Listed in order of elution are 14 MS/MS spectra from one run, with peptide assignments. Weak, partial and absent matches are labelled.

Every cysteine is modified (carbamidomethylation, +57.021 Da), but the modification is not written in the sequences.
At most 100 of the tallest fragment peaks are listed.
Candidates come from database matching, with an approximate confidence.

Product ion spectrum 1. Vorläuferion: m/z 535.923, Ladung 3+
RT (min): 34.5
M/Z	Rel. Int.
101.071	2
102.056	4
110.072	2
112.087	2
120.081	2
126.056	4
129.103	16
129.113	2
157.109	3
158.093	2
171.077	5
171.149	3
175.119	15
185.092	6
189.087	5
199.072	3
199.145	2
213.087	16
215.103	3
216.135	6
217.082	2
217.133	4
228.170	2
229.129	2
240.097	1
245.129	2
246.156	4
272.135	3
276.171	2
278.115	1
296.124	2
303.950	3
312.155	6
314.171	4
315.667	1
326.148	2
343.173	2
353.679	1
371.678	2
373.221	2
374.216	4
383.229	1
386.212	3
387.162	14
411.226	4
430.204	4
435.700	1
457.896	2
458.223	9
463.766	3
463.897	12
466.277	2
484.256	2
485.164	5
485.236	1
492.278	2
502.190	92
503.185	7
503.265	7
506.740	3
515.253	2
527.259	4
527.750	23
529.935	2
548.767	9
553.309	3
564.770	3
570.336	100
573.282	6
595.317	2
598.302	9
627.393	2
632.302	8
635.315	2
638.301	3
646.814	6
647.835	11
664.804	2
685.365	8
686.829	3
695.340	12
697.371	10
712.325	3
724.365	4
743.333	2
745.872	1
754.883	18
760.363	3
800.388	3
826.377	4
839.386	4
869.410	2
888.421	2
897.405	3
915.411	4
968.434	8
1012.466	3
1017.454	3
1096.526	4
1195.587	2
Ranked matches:
1. ESPFKEQQEEQAR - high
Interpreted peaks: {"imm(Q)": 101.071, "a1": 102.056, "imm(R-NH3)": 112.087, "imm(F)": 120.081, "imm(R)": 129.113, "y1-H2O": 157.109, "y1-NH3": 158.093, "y1": 175.119, "a2": 189.087, "b2-H2O": 199.072, "b2": 217.082, "y2-NH3": 229.129, "y2": 246.156, "b3-H2O": 296.124, "y6-H2O^2": 371.678, "y3": 374.216, "y7-H2O^2": 435.700, "y11^3": 463.897, "y4": 503.265, "y9-NH3^2": 564.770, "y9^2": 573.282, "y5": 632.302, "y10-NH3^2": 638.301, "y10^2": 646.814, "y11-NH3^2": 686.829, "y11^2": 695.340, "y6-NH3": 743.333, "y6": 760.363, "y7": 888.421, "y8": 1017.454}

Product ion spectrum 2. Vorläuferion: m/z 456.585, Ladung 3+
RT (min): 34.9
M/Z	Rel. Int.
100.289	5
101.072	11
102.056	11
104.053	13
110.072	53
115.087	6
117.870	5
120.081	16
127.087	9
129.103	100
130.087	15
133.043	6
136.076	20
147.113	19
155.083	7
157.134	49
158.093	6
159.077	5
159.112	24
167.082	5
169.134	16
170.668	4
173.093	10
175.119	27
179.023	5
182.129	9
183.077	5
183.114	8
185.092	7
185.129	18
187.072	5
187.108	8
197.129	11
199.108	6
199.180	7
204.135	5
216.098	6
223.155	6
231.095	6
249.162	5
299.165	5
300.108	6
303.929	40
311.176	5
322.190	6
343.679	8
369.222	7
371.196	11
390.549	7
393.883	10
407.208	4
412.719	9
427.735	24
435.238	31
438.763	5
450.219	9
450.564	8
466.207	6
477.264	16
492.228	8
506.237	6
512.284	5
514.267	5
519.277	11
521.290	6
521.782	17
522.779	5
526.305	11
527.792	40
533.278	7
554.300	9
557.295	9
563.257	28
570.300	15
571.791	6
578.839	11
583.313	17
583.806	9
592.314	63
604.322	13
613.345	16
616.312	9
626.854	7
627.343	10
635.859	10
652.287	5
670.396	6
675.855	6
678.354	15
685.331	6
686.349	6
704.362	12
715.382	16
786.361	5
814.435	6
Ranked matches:
1. ALETVGSRPPGQR - high
Interpreted peaks: {"imm(Q)": 101.072, "imm(E)": 102.056, "a2": 157.134, "y1-NH3": 158.093, "y1": 175.119, "b2": 185.129, "y8^2": 427.735, "y9^2": 477.264, "y10-NH3^2": 519.277, "y10^2": 527.792, "b11^2": 533.278, "y5": 554.300, "y11-H2O^2": 583.313, "y11-NH3^2": 583.806, "y11^2": 592.314, "b8": 814.435}

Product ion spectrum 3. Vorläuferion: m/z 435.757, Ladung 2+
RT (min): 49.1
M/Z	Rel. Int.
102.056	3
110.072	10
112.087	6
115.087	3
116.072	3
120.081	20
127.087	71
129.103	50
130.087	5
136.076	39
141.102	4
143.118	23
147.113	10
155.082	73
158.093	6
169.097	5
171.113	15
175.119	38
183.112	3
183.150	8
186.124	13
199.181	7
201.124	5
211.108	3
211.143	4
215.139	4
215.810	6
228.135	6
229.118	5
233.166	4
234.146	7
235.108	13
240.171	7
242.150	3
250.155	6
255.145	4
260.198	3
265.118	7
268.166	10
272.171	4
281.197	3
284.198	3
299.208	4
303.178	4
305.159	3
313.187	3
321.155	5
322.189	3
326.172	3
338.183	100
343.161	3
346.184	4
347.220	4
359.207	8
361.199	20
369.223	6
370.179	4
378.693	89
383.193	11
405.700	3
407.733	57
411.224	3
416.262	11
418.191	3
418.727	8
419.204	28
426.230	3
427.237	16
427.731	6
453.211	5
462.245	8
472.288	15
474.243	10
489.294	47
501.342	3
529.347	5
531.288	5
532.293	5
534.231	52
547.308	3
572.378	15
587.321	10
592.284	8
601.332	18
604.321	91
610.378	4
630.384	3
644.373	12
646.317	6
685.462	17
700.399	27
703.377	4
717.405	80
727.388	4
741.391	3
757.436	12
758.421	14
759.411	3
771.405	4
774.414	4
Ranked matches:
1. AVVESLPR - fairly high
Interpreted peaks: {"imm(E)": 102.056, "imm(R-NH3)": 112.087, "a2": 143.118, "y1-NH3": 158.093, "b2": 171.113, "y1": 175.119, "y4-NH3^2": 228.135, "y2-NH3": 255.145, "y2": 272.171, "y4": 472.288, "y5": 601.332, "y6": 700.399}
Apparently also in the isolation window: GPLDKWR (2+), giving b2 155.082, b3 268.166, y2 361.199, b4 383.193, y3 489.294, y4 604.321, y5 717.405

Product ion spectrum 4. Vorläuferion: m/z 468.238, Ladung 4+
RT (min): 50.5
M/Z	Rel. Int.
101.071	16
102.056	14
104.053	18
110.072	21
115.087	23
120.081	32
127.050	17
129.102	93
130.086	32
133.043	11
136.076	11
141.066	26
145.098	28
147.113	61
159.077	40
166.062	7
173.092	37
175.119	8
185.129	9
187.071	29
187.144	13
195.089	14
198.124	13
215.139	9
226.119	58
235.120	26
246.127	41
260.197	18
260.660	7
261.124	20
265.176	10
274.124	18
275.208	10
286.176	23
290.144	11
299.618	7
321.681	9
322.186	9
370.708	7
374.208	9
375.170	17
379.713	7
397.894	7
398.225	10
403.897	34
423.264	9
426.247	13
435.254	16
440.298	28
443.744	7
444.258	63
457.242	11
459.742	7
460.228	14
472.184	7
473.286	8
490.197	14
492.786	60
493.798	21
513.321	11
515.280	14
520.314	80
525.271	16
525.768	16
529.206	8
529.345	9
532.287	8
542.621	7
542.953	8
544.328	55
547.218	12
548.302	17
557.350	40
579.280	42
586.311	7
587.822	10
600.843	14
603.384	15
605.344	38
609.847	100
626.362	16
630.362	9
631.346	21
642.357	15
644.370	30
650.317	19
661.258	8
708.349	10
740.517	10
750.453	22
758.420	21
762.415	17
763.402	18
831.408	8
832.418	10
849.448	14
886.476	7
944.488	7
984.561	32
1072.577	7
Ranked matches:
1. CLTDGNPQPHFTINKK - high
Interpreted peaks: {"imm(Q)": 101.071, "imm(H)": 110.072, "imm(F)": 120.081, "y1-H2O": 129.102, "y1-NH3": 130.086, "a1": 133.043, "y1": 147.113, "a2": 246.127, "b2": 274.124, "y2": 275.208, "b3": 375.170, "y10^3": 403.897, "y7-H2O^2": 435.254, "y7^2": 444.258, "internal PQPH": 460.228, "b4-H2O": 472.184, "b4": 490.197, "y8^2": 492.786, "b5-H2O": 529.206, "b5": 547.218, "y9-NH3^2": 548.302, "y5": 603.384, "y10^2": 605.344, "b6": 661.258, "internal PQPHFT": 708.349, "y6": 750.453, "y8": 984.561}

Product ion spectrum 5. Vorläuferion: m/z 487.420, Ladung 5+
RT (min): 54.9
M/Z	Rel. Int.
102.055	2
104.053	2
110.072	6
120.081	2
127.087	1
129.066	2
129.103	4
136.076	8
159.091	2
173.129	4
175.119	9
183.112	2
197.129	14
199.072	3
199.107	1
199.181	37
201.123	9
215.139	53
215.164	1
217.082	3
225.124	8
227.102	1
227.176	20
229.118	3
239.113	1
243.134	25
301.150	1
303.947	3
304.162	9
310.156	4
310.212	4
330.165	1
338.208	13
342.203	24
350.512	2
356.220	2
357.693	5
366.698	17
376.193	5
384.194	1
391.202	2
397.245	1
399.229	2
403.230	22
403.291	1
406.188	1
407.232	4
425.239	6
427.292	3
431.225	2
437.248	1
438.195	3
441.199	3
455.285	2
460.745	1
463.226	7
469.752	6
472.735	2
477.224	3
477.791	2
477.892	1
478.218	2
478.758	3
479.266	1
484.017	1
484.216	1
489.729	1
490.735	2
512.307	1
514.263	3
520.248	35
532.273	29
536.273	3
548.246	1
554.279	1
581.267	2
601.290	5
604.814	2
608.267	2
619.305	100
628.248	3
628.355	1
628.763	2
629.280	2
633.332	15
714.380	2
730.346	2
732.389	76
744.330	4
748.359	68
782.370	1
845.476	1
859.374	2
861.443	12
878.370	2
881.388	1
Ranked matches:
1. THMHDLKDVTCDVHYENYR - fairly high
Interpreted peaks: {"imm(E)": 102.055, "imm(M)": 104.053, "imm(H)": 110.072, "imm(Y)": 136.076, "y1": 175.119, "b2": 239.113, "y6^2": 441.199, "p-NH3^5": 484.017, "p-NH3^5 M+1": 484.216, "b8^2": 489.729, "y7^2": 490.735, "y8^2": 548.246, "y4": 581.267, "y5": 744.330, "y6": 881.388}

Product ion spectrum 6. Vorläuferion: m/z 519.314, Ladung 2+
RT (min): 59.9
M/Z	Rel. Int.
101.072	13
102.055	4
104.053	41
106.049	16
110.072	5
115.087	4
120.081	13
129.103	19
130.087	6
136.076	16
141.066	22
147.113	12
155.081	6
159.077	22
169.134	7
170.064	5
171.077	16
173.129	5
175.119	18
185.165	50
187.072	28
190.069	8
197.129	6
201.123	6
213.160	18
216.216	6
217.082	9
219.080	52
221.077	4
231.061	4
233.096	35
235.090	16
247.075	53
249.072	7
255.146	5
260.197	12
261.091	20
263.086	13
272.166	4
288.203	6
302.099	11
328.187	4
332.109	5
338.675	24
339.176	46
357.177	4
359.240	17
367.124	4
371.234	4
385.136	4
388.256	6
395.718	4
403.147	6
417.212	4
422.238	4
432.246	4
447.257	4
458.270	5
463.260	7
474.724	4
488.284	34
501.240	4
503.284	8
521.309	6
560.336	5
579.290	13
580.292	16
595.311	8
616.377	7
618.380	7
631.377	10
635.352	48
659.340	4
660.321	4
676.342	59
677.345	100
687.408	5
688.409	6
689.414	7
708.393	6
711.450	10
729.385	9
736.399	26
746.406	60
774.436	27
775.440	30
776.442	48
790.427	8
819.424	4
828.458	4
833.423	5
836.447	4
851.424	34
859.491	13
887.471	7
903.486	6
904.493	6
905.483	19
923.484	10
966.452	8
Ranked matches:
1. KRHIDQLK - fairly high
Interpreted peaks: {"imm(Q)": 101.072, "imm(H)": 110.072, "y1-H2O": 129.103, "y1-NH3": 130.087, "y1": 147.113, "y2": 260.197, "y3": 388.256, "y4": 503.284, "y6-NH3": 736.399}
Apparently also in the isolation window: ADDTFEALR (2+), giving y1 175.119, b2 187.072, y2 288.203, b3 302.099, y3 359.240, b4 403.147, y4 488.284, y5 635.352, y7 851.424, y8 966.452

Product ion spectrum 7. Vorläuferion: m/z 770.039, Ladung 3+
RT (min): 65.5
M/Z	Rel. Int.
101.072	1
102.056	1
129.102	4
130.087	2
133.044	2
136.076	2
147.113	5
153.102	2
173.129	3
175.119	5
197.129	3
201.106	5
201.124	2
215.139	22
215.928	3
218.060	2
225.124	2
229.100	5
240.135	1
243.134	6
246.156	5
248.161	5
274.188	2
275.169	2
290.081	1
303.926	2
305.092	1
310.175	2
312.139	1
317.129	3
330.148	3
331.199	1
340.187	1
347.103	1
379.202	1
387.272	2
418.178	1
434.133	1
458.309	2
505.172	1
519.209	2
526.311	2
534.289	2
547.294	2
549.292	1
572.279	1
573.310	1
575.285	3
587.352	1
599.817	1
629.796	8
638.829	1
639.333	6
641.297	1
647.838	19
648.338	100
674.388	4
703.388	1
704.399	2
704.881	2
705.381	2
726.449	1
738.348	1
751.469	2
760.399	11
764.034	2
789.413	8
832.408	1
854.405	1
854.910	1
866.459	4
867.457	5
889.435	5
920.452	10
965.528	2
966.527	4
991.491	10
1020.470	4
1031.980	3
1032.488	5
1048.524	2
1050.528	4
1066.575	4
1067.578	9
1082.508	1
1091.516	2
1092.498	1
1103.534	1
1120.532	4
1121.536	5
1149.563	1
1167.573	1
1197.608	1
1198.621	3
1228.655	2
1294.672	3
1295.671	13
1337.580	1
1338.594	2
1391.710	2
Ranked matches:
1. LSREDRWAEDQALYAEEAR - fairly high
Interpreted peaks: {"imm(Q)": 101.072, "imm(E)": 102.056, "imm(Y)": 136.076, "a2": 173.129, "y1": 175.119, "b2": 201.124, "y2": 246.156, "b6^2": 379.202, "b9^2": 572.279, "y5": 575.285, "b10^2": 629.796, "y6": 738.348, "p-H2O^3": 764.034, "y14^2": 854.405, "y14^2 M+1": 854.910, "b17^2": 1031.980, "b17^2 M+1": 1032.488, "y9": 1050.528}
Apparently also in the isolation window: LSGCEAMDSEALVR (2+), giving y2 274.188, y3 387.272, b4 418.178, y4 458.309, y5 587.352, y6 674.388, y7 789.413, y8 920.452, y9 991.491, y10 1120.532, y12 1337.580

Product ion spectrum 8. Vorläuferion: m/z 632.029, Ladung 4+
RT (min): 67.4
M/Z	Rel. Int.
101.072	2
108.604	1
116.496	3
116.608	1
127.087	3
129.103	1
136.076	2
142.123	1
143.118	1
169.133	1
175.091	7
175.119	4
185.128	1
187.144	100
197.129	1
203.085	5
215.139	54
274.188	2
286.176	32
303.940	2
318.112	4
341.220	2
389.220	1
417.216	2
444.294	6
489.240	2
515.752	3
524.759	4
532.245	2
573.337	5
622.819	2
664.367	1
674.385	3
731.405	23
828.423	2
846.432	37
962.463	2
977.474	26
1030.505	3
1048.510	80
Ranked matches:
1. ILFYCDYCDTYLTHDSPSVR - low
Interpreted peaks: {"imm(Y)": 136.076, "y1": 175.119, "y2": 274.188}

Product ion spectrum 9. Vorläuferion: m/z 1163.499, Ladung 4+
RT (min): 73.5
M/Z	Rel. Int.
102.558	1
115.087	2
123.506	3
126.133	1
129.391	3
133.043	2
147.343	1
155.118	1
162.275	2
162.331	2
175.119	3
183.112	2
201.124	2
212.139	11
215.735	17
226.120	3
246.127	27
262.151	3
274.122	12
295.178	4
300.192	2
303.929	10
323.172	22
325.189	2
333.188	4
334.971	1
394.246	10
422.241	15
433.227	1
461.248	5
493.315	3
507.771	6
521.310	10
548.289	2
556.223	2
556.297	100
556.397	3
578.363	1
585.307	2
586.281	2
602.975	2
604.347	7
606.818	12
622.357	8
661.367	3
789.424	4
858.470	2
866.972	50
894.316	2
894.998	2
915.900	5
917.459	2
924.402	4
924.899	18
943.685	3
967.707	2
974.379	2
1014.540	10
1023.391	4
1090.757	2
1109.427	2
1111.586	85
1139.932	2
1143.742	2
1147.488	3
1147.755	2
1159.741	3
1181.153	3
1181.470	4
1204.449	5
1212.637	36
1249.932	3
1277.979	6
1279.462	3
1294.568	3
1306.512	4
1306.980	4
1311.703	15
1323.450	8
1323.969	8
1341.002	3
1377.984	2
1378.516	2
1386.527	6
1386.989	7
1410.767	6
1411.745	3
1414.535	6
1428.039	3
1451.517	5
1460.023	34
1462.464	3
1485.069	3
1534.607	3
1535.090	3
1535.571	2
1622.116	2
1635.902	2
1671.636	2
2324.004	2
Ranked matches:
1. CIPASFHCDEESDCPDRSDEFGCM[Oxidation]PPQVVTPPQQSIQASR - fairly high
Interpreted peaks: {"a1": 133.043, "y1": 175.119, "internal VT-H2O": 183.112, "internal VT": 201.124, "internal PQ": 226.120, "a2": 246.127, "y2": 262.151, "b2": 274.122, "internal VVT": 300.192, "internal PPQ": 323.172, "internal PQV": 325.189, "y3": 333.188, "internal PPQV": 422.241, "y4": 461.248, "y9^2": 507.771, "internal PPQVV": 521.310, "y10^2": 556.297, "y11^2": 606.818, "internal PPQVVT": 622.357, "y6": 661.367, "y7": 789.424, "y16-NH3^2": 858.470, "y16^2": 866.972, "b15-H2O^2": 894.316, "y9": 1014.540, "y10": 1111.586, "b19^2": 1139.932, "b20^2": 1204.449, "y11": 1212.637, "b21^2": 1277.979, "b22^2": 1306.512, "y12": 1311.703, "b23-NH3^2": 1377.984, "b23^2": 1386.527, "y13": 1410.767, "b24-NH3^2": 1451.517, "b24^2": 1460.023, "y15": 1635.902}

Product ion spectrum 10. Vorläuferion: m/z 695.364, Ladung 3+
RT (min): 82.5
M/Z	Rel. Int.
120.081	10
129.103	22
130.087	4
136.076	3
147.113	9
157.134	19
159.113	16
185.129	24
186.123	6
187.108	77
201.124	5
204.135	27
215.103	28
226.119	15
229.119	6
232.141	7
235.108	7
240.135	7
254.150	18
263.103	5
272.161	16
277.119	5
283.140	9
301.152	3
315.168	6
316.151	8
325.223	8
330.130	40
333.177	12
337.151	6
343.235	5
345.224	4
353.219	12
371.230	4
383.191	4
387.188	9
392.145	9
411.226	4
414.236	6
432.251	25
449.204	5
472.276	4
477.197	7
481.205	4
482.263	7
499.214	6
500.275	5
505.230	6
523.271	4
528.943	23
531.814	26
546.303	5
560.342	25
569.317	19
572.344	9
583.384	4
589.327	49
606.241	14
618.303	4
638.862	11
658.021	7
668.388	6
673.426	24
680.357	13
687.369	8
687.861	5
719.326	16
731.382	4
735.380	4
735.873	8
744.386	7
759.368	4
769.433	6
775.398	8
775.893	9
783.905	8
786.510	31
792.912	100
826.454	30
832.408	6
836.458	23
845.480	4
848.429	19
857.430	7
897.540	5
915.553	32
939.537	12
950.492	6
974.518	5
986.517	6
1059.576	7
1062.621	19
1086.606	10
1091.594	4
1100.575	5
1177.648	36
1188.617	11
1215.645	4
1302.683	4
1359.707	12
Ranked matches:
1. LASVEPQGSEFLGTVHSLGR - high
Interpreted peaks: {"imm(F)": 120.081, "a2": 157.134, "b2": 185.129, "y2": 232.141, "b3-H2O": 254.150, "b3": 272.161, "internal PQG": 283.140, "internal SVE": 316.151, "a4": 343.235, "y3": 345.224, "b4-H2O": 353.219, "b4": 371.230, "internal ASVE": 387.188, "a5": 472.276, "b5-H2O": 482.263, "internal PQGSE": 499.214, "b5": 500.275, "y5": 569.317, "y6": 668.388, "y13^2": 680.357, "y14-H2O^2": 735.380, "y14-NH3^2": 735.873, "y14^2": 744.386, "y7": 769.433, "y15-H2O^2": 783.905, "y15^2": 792.912, "y8": 826.454, "y16-H2O^2": 848.429, "y16^2": 857.430, "y9": 939.537, "y18^2": 950.492, "y10": 1086.606, "y11": 1215.645, "y12": 1302.683, "y13": 1359.707}

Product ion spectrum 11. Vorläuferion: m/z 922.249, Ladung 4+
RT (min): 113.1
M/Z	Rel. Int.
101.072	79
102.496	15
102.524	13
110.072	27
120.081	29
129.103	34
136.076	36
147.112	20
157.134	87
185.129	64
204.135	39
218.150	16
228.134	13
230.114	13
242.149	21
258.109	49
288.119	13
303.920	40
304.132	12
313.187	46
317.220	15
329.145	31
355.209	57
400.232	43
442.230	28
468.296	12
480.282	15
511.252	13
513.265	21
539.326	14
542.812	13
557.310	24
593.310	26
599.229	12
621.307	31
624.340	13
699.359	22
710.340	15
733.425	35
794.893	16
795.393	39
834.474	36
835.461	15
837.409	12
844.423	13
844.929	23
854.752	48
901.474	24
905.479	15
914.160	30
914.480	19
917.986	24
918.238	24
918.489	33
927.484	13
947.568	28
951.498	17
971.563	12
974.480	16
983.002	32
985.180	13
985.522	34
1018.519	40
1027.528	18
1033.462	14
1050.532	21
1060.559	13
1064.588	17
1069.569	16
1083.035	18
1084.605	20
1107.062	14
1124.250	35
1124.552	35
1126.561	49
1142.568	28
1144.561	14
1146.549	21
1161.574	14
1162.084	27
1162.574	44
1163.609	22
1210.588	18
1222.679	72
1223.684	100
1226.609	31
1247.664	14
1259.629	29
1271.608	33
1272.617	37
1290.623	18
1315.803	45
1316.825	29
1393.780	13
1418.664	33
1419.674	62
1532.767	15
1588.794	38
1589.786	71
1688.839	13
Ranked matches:
1. GMTSEERELLIGDKNALQNIILYHLTPGVYIGK - high
Interpreted peaks: {"imm(Q)": 101.072, "imm(H)": 110.072, "y1-H2O": 129.103, "imm(Y)": 136.076, "y1": 147.112, "y2": 204.135, "internal ALQ": 313.187, "y3": 317.220, "y4": 480.282, "y10^2": 542.812, "b11-H2O^2": 621.307, "y11^2": 624.340, "y7": 733.425, "y8": 834.474, "b15^2": 837.409, "p-NH3^4": 917.986, "p-NH3^4 M+1": 918.238, "p-NH3^4 M+2": 918.489, "y9": 947.568, "b25^3": 951.498, "y17^2": 971.563, "b26^3": 985.180, "b26^3 M+1": 985.522, "b9": 1033.462, "b19^2": 1050.532, "b29^3": 1069.569, "y10": 1084.605, "b20^2": 1107.062, "b10": 1146.549, "b21^2": 1163.609, "y11": 1247.664, "b11": 1259.629}

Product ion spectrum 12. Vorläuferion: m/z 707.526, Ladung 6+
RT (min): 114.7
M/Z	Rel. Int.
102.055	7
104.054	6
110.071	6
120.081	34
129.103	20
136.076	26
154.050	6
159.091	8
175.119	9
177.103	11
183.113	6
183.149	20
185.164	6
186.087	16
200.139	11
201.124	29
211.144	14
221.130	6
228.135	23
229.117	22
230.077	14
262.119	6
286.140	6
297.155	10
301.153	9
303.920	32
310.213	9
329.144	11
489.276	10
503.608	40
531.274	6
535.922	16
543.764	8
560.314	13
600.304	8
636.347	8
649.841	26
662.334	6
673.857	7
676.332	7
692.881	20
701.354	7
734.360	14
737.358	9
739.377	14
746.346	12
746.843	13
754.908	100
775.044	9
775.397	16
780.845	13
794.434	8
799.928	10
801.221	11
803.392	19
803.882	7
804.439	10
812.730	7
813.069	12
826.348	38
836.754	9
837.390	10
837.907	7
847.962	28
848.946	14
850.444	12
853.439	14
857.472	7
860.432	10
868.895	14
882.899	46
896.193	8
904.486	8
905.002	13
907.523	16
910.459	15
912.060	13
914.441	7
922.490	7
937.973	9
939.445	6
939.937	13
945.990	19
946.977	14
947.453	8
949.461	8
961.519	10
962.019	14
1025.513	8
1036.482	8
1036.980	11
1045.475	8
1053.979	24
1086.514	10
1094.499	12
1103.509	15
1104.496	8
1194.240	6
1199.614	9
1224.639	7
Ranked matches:
1. EREYLQCLHFDCLLDGGVINLSVPIVLTATHEDKER - fairly high
Interpreted peaks: {"a1": 102.055, "imm(H)": 110.071, "imm(F)": 120.081, "imm(Y)": 136.076, "y1": 175.119, "internal DGG": 230.077, "internal LDG": 286.140, "internal VPI": 310.213, "internal DGGV": 329.144, "y13^3": 503.608, "y9^2": 543.764, "y10^2": 600.304, "y11^2": 649.841, "y5": 676.332, "b11^2": 746.346, "b11^2 M+1": 746.843, "y13^2": 754.908, "y14^2": 804.439, "b12^2": 826.348, "y15^2": 847.962, "b13^2": 882.899, "y16^2": 904.486, "y7": 914.441, "b14^2": 939.445, "y17^2": 961.519, "y17^2 M+1": 962.019, "b17-NH3^2": 1045.475, "b17^2": 1053.979, "y9": 1086.514, "b18-H2O^2": 1094.499, "b18^2": 1103.509, "y10": 1199.614}

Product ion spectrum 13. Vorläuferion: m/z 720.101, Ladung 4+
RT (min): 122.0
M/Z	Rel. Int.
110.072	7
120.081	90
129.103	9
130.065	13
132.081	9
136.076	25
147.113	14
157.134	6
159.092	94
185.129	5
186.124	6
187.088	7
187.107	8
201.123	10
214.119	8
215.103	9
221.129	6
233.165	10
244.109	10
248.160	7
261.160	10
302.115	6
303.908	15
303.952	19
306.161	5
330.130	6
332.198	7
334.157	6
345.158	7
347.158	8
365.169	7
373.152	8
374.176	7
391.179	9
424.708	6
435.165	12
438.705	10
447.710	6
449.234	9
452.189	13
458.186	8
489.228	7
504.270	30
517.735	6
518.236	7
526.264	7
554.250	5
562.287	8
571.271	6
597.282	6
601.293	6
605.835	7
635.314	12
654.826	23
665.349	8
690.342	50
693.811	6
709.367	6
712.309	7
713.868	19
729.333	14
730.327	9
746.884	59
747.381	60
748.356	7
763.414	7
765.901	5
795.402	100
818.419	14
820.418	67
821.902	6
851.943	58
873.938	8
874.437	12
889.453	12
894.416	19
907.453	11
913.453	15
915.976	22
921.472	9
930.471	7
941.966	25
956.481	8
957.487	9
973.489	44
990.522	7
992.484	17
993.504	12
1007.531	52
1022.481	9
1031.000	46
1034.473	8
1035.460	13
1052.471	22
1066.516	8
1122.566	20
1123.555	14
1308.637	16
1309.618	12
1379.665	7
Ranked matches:
1. QGHEPPTFTGWFLAWDPFKWSNTK - high
Interpreted peaks: {"imm(H)": 110.072, "imm(F)": 120.081, "y1-H2O": 129.103, "y1": 147.113, "internal LA-CO": 157.134, "imm(W)": 159.092, "internal LA": 185.129, "internal FL-CO": 233.165, "internal GW": 244.109, "y2": 248.160, "internal FL": 261.160, "internal WD": 302.115, "internal WF-CO": 306.161, "internal FLA": 332.198, "internal WF": 334.157, "internal TGW": 345.158, "b7-H2O^2": 365.169, "internal AWD": 373.152, "b7^2": 374.176, "internal GWF": 391.179, "b4-NH3": 435.165, "b8-H2O^2": 438.705, "b8^2": 447.710, "y4": 449.234, "b4": 452.189, "b9-H2O^2": 489.228, "y8^2": 504.270, "b10-H2O^2": 517.735, "b10-NH3^2": 518.236, "y5": 635.314, "y10^2": 654.826, "y11^2": 690.342, "b7-H2O": 729.333, "b7-NH3": 730.327, "y12^2": 746.884, "y12^2 M+1": 747.381, "b19^3": 748.356, "y6": 763.414, "y13^2": 820.418, "b8": 894.416, "y14^2": 913.453, "y15^2": 941.966, "y8-NH3": 990.522, "y16^2": 992.484, "y8": 1007.531, "b10-H2O": 1034.473, "b10-NH3": 1035.460, "b10": 1052.471, "y9": 1122.566, "y10": 1308.637, "y11": 1379.665}

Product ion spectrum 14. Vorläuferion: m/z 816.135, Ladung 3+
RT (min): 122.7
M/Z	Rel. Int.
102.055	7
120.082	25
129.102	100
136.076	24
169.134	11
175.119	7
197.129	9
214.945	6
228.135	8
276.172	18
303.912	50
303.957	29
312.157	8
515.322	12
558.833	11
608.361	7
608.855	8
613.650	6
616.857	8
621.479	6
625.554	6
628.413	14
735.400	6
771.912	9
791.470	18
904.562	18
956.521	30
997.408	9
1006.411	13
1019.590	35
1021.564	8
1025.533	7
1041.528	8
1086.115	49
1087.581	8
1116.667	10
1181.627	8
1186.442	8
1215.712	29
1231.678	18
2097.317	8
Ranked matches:
1. FKPFRVEIVDPVDIYLNLLR - fairly high
Interpreted peaks: {"imm(E)": 102.055, "imm(F)": 120.082, "imm(Y)": 136.076, "internal PV-CO": 169.134, "y1": 175.119, "internal PV": 197.129, "internal LN": 228.135, "b2": 276.172, "internal VDP": 312.157, "y4": 515.322, "b9^2": 558.833, "y10^2": 608.361, "y5": 628.413, "b13^2": 771.912, "y6": 791.470, "y7": 904.562, "y8": 1019.590, "y18^2": 1086.115, "b9": 1116.667, "y10": 1215.712, "b10": 1231.678}

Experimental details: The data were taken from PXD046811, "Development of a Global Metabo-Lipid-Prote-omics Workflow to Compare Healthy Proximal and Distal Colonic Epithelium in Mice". Species sampled: Mus musculus. Sample conditions: genotype: wild type; health: healthy. Protein cleavage by trypsin. Data were collected with HCD fragmentation on Q Exactive HF-X.